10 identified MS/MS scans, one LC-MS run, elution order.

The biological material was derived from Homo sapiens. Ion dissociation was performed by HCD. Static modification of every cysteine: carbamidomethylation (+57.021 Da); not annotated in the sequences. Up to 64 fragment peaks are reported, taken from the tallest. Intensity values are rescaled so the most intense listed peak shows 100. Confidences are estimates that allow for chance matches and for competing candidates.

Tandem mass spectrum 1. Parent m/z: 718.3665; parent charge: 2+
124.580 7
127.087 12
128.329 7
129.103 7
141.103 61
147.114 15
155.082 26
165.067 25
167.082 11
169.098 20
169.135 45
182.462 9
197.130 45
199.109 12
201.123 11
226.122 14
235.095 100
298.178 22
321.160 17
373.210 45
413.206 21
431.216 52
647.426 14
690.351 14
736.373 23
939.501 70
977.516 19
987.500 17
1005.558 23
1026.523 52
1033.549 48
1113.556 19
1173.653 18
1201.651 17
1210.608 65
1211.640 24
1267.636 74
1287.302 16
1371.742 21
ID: APGPSSGPRPTPVTD (confidence 99%)
Modifications: none
Precursor mass error: +5.7 ppm
Species: Homo sapiens
Ion assignments:
mz,ion
127.087,int(PG-28)
141.103,a2
155.082,int(PG)
169.098,b2
169.135,int(PV-28)
197.130,int(PV)
199.109,int(PT)
201.123,int(VT)
226.122,b3
235.095,y2
298.178,int(TPV)
413.206,y4-18
431.216,y4
939.501,y9
987.500,b11-18
1026.523,y10
1113.556,y11
1201.651,b13
1210.608,y12
1267.636,y13

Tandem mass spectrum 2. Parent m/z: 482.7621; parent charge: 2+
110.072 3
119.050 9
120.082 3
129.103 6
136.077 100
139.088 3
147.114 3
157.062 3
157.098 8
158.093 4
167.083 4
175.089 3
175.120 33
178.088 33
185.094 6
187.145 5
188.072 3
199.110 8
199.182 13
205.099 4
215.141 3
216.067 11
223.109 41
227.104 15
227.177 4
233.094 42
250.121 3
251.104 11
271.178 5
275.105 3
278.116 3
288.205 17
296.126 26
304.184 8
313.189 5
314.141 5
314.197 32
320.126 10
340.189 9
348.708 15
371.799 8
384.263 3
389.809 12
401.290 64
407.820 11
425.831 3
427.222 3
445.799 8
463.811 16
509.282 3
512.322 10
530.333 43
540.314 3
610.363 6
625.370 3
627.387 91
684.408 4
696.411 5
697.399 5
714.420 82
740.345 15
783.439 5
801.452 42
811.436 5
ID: YSSPEILR (confidence 99%)
Modifications: none
Precursor mass error: +7.4 ppm
Species: Homo sapiens
Ion assignments:
mz,ion
136.077,immonium Y
157.098,int(SP-28)
158.093,y1-17
167.083,int(SP-18)
175.120,y1
185.094,int(SP)
199.110,int(PE-28)
199.182,int(IL-28)
223.109,a2
227.104,int(PE)
227.177,int(IL)
233.094,b2-18
251.104,b2
271.178,y2-17
288.205,y2
314.197,y5(2+)
320.126,b3-18
340.189,int(PEI)
348.708,y6-18(2+)
384.263,y3-17
401.290,y3
427.222,int(SPEI)
512.322,y4-18
530.333,y4
610.363,y5-17
627.387,y5
696.411,y6-18
697.399,y6-17
714.420,y6
783.439,y7-18
801.452,y7

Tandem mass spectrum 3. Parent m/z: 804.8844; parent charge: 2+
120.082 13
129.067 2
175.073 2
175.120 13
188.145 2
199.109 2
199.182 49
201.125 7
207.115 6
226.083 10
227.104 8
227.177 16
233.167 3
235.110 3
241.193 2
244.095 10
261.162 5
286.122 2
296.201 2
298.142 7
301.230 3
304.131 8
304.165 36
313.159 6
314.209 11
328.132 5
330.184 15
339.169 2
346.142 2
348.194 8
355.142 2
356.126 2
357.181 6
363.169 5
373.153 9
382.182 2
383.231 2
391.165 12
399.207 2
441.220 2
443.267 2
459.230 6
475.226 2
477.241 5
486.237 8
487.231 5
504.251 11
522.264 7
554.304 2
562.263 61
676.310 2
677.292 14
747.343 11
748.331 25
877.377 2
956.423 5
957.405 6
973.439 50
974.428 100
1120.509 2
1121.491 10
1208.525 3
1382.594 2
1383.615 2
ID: LISSSFPEAN[Deamidated]SGNER (confidence 95%)
Modifications: deamidation on N10
Precursor mass error: +7.2 ppm
Species: Homo sapiens
Ion assignments:
mz,ion
120.082,immonium F
175.073,int(SS)
175.120,y1
199.109,int(PE-28)
199.182,a2
201.125,int(IS)
207.115,int(SF-28)
226.083,int(NE-18)
227.104,int(PE)
227.177,b2
235.110,int(SF)
244.095,int(NE)
296.201,b3-18
298.142,int(PEA)
304.165,y2
314.209,b3
383.231,b4-18
475.226,y4
562.263,y5
677.292,y6
748.331,y7
877.377,y8
956.423,y9-18
957.405,y9-17
974.428,y9
1121.491,y10
1208.525,y11
1382.594,y13

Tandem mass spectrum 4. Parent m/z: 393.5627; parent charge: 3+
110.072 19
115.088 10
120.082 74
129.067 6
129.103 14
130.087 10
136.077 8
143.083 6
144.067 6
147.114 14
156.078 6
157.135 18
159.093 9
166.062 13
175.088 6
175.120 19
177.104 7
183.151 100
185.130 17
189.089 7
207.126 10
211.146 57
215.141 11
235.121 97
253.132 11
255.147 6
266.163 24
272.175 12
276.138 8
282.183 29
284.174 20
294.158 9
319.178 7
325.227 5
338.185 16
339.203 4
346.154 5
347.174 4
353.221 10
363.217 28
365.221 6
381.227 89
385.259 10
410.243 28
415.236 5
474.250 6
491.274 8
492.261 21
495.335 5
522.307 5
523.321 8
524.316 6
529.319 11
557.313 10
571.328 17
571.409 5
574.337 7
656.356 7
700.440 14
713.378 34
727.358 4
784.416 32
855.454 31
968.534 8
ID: LPLAAGFQPHK (confidence 99%)
Modifications: none
Precursor mass error: +4.7 ppm
Species: Homo sapiens
Ion assignments:
mz,ion
110.072,immonium H
115.088,int(AA-28)
120.082,immonium F
129.067,int(AG)
129.103,y1-18
130.087,y1-17
143.083,int(AA)
147.114,y1
157.135,int(LA-28)
183.151,a2
185.130,int(LA)
207.126,int(PH-28)
211.146,b2
235.121,int(PH)
255.147,y4(2+)
266.163,y2-18
276.138,int(FQ)
282.183,int(PLA)
284.174,y2
347.174,int(AAGF)
353.221,int(PLAA)
363.217,y3-18
381.227,y3
410.243,int(PLAAG)
491.274,y4-18
492.261,y4-17
557.313,int(PLAAGF)
656.356,y5
713.378,y6
784.416,y7
855.454,y8
968.534,y9

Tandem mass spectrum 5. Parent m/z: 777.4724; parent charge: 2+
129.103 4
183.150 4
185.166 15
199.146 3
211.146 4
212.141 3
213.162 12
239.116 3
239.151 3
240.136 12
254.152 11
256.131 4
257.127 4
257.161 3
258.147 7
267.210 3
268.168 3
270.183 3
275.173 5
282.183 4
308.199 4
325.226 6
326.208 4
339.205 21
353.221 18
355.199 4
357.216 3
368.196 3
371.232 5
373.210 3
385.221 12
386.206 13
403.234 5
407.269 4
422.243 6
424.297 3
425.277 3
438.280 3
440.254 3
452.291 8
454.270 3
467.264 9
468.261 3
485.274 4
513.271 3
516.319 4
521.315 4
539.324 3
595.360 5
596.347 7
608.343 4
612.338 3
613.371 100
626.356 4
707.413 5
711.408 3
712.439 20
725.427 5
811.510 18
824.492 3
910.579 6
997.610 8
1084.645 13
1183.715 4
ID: VLGTVSSVVVPLQQK (confidence 99%)
Modifications: none
Precursor mass error: +7.3 ppm
Species: Homo sapiens
Ion assignments:
mz,ion
129.103,y1-18
183.150,int(PL-28)
185.166,a2
199.146,int(VV)
211.146,int(PL)
213.162,b2
257.127,int(QQ)
257.161,y2-18
258.147,y2-17
270.183,b3
275.173,y2
339.205,int(PLQ)
353.221,b4-18
371.232,b4
373.210,int(VSSV)
385.221,y3-18
386.206,y3-17
403.234,y3
452.291,b5-18
467.264,int(PLQQ)
516.319,y4
539.324,b6-18
596.347,y5-17
613.371,y5
626.356,b7-18
712.439,y6
725.427,b8-18
811.510,y7
824.492,b9-18
910.579,y8
997.610,y9
1084.645,y10
1183.715,y11

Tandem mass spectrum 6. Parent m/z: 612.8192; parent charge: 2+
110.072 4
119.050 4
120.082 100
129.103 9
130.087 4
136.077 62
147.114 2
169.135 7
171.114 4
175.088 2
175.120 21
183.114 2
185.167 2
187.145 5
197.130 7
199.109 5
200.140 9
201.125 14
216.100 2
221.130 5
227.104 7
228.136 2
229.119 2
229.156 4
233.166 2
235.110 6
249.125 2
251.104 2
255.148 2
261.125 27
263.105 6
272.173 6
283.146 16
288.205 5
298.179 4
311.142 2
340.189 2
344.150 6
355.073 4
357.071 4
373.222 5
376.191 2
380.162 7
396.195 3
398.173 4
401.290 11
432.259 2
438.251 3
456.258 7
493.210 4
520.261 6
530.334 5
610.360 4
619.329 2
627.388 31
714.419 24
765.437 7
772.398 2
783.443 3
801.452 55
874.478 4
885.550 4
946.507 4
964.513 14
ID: [Acetyl]-AFYSSPEILR (confidence 99%)
Modifications: acetylation on the N-terminus
Precursor mass error: +4.2 ppm
Species: Homo sapiens
Ion assignments:
mz,ion
120.082,immonium F
136.077,immonium Y
175.120,y1
199.109,int(PE-28)
227.104,int(PE)
251.104,int(YS)
261.125,b2
283.146,int(FY-28)
288.205,y2
311.142,int(FY)
340.189,int(PEI)
380.162,int(FYS-18)
396.195,a3
398.173,int(FYS)
401.290,y3
493.210,b4-18
530.334,y4
610.360,y5-17
627.388,y5
714.419,y6
783.443,y7-18
801.452,y7
946.507,y8-18
964.513,y8

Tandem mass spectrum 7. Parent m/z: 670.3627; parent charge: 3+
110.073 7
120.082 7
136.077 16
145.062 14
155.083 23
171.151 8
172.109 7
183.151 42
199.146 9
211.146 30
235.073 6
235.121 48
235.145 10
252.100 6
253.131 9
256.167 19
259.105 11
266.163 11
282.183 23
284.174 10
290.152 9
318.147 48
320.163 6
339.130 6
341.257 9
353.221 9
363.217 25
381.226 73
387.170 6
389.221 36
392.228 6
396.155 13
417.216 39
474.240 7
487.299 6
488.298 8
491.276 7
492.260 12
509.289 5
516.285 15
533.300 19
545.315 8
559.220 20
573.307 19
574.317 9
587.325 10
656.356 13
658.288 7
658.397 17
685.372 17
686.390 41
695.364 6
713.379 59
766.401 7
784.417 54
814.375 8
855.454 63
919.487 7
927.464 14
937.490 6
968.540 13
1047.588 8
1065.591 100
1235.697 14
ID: SGNPGYVVGLPLAAGFQPHK (confidence 99%)
Modifications: none
Precursor mass error: +6.6 ppm
Species: Homo sapiens
Ion assignments:
mz,ion
110.073,immonium H
120.082,immonium F
136.077,immonium Y
145.062,b2
155.083,int(PG)
171.151,int(VV-28)
183.151,int(LP-28)
199.146,int(VV)
211.146,int(LP)
235.121,int(PH)
256.167,int(VVG)
259.105,b3
266.163,y2-18
282.183,int(PLA)
284.174,y2
318.147,int(PGY)
320.163,int(GYV)
339.130,b4-17
353.221,int(PLAA)
363.217,y3-18
381.226,y3
396.155,b5-17
417.216,int(PGYV)
491.276,y4-18
492.260,y4-17
509.289,y4
516.285,int(PGYVV)
533.300,y10(2+)
559.220,b6-17
573.307,int(PGYVVG)
656.356,y5
658.288,b7-17
713.379,y6
784.417,y7
814.375,b9-17
855.454,y8
927.464,b10-17
968.540,y9
1065.591,y10
1235.697,y12

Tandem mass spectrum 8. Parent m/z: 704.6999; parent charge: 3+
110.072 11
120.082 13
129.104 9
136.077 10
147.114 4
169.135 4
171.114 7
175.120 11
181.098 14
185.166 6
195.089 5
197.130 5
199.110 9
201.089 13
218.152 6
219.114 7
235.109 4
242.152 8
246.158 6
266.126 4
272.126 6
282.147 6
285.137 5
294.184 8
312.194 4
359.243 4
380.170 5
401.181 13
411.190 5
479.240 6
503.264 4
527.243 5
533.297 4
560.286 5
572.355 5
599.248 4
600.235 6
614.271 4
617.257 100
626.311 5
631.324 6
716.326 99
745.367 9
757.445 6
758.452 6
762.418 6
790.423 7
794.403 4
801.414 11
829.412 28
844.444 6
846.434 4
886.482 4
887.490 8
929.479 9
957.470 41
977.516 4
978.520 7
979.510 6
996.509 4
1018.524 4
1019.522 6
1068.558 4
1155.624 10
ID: REDTDVLQPTLVNAGHFSL (confidence 99%)
Modifications: none
Precursor mass error: +6.2 ppm
Species: Homo sapiens
Ion assignments:
mz,ion
110.072,immonium H
120.082,immonium F
171.114,int(PT-28)
181.098,int(PT-18)
195.089,int(GH)
199.110,int(PT)
235.109,int(FS)
242.152,int(LQ)
266.126,int(AGH)
285.137,int(HF)
294.184,int(PTL-18)
312.194,int(PTL)
380.170,int(NAGH)
401.181,b3
479.240,b8(2+)
503.264,y4
560.286,y5
599.248,b5-18
600.235,b5-17
617.257,b5
631.324,y6
716.326,b6
745.367,y7
801.414,a7
829.412,b7
844.444,y8
929.479,a8
957.470,b8
1155.624,y11

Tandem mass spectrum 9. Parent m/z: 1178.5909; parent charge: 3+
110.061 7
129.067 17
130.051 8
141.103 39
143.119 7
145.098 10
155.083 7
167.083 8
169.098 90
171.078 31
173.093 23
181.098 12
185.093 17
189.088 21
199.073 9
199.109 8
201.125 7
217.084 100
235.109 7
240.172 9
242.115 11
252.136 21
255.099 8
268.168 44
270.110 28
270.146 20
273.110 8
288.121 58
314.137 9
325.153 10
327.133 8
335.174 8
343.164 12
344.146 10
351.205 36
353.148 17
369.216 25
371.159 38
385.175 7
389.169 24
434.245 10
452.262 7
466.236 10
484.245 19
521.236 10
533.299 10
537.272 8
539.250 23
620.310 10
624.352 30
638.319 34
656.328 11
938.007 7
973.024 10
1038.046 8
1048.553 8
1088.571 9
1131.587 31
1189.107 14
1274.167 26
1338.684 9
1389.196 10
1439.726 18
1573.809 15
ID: TDATPAVTTEGLN[Deamidated]STEAALATFGTFPSTRPPGTPR (confidence 90%)
Modifications: deamidation on N13
Precursor mass error: +5.3 ppm
Species: Homo sapiens
Ion assignments:
mz,ion
141.103,int(PA-28)
145.098,int(AT-28)
155.083,int(PG)
167.083,int(PS-18)
169.098,int(PA)
173.093,int(AT)
181.098,int(TP-18)
185.093,int(PS)
189.088,a2
199.073,b2-18
199.109,int(TP)
201.125,int(VT)
217.084,b2
252.136,int(PPG)
268.168,int(PAV)
270.110,b3-18
270.146,int(ATP)
288.121,b3
369.216,int(TPAV)
371.159,b4-18
385.175,int(DATP)
389.169,b4
452.262,int(TRPP)
533.299,y10(2+)
539.250,b6-18
624.352,y6
638.319,b7-18
656.328,b7
973.024,y19(2+)
1048.553,y10-17
1131.587,y22(2+)
1189.107,y23(2+)
1274.167,y25(2+)
1338.684,y26(2+)
1389.196,y27(2+)
1439.726,y28(2+)

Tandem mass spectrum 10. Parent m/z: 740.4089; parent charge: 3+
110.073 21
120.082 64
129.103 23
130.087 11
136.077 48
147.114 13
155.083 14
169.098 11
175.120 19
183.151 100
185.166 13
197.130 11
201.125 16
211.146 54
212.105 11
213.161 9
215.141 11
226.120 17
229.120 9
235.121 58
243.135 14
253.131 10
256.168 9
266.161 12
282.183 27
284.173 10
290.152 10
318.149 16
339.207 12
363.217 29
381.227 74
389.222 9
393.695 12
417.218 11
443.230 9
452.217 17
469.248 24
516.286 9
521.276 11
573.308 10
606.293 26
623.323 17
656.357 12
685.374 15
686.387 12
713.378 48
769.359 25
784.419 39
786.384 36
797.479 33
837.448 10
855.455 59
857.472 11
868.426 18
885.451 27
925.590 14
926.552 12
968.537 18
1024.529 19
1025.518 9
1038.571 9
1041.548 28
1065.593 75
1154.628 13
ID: PLSGNPGYVVGLPLAAGFQPHK (confidence 99%)
Modifications: none
Precursor mass error: +6.8 ppm
Species: Homo sapiens
Ion assignments:
mz,ion
110.073,immonium H
120.082,immonium F
129.103,y1-18
130.087,y1-17
136.077,immonium Y
147.114,y1
155.083,int(PG)
183.151,a2
201.125,int(LS)
211.146,b2
212.105,int(NP)
226.120,int(QP)
235.121,int(PH)
256.168,int(VVG)
266.161,y2-18
282.183,int(PLA)
284.173,y2
318.149,int(PGY)
363.217,y3-18
381.227,y3
417.218,int(PGYV)
452.217,b5-17
469.248,b5
516.286,int(PGYVV)
573.308,int(PGYVVG)
606.293,b7-17
623.323,b7
656.357,y5
713.378,y6
769.359,b8-17
784.419,y7
786.384,b8
855.455,y8
868.426,b9-17
885.451,b9
968.537,y9
1024.529,b11-17
1041.548,b11
1065.593,y10
1154.628,b12